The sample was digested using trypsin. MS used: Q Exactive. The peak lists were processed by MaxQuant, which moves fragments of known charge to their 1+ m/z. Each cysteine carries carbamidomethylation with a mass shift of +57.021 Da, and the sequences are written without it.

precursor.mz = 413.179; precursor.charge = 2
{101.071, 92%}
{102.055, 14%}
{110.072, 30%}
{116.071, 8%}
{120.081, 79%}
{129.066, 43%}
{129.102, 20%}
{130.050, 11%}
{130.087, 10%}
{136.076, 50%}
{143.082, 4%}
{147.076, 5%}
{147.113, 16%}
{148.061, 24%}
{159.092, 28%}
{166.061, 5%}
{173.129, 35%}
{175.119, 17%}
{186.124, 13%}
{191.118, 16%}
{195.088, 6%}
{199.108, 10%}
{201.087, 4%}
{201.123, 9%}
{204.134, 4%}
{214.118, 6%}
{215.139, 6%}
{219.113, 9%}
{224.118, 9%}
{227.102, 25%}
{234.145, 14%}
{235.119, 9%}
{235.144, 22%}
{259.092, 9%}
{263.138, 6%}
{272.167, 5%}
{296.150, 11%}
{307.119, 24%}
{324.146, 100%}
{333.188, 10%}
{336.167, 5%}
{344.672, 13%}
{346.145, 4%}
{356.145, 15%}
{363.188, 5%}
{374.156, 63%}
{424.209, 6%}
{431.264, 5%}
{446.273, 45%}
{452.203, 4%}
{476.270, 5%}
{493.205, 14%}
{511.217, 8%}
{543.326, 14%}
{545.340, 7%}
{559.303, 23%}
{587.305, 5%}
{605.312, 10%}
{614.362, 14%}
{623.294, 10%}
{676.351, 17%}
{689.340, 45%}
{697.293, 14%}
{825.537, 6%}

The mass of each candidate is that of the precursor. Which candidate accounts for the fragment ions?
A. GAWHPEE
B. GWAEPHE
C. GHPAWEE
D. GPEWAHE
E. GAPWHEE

Candidate A, GAWHPEE.

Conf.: 0.90
What each peak is: 148.061 (y1); 374.156 (y3); 511.217 (y4); 697.293 (y5); 129.066 (b2); 452.203 (b4); 130.050 (y1-H2O); 259.092 (y2-H2O); 356.145 (y3-H2O); 493.205 (y4-H2O); 101.071 (a2); 424.209 (a4); 102.055 (E immonium); 110.072 (H immonium); 159.092 (W immonium)